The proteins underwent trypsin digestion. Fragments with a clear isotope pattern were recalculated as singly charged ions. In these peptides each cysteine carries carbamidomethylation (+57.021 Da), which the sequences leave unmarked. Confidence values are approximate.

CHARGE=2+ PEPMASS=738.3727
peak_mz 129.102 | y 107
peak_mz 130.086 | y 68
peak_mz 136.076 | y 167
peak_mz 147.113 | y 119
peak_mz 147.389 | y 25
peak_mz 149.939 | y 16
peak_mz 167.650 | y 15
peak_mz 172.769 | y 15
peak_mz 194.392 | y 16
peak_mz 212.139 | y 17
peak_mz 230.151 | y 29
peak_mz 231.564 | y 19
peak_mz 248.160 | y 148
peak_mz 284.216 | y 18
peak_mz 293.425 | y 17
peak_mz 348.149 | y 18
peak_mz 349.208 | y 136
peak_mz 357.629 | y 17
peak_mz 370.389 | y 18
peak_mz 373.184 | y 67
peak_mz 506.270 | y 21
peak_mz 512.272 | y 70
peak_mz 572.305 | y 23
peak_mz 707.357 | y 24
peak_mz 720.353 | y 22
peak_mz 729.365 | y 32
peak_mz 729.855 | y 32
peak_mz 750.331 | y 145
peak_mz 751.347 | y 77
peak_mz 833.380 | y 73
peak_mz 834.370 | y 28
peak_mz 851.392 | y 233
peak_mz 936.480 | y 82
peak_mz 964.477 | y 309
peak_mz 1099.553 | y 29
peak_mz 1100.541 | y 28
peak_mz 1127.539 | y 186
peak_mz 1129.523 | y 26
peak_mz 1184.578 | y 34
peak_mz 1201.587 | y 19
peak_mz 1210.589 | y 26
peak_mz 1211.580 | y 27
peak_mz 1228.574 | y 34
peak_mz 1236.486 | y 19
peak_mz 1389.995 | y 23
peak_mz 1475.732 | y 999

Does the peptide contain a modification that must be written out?
No modifications to list.

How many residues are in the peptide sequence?
12 residues in total.

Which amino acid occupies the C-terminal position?
That is lysine (K).

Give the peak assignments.
mz,ion
147.113,y1 +K
248.160,y2 +T
349.208,y3 +T
512.272,y4 +Y
373.184,b3 +RTD
851.392,b7
964.477,b8 +I
1127.539,b9 +Y
1228.574,b10 +T
129.102,y1-18
130.086,y1-17
230.151,y2-18
833.380,b7-18
834.370,b7-17
936.480,a8
729.365,p-18(2+)
729.855,p-17(2+)
1475.732,p
136.076,immonium Y

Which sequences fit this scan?
RTDVYDTIYTTK
Probability correct: 99%

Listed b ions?
b3, b7, b8, b9 and b10.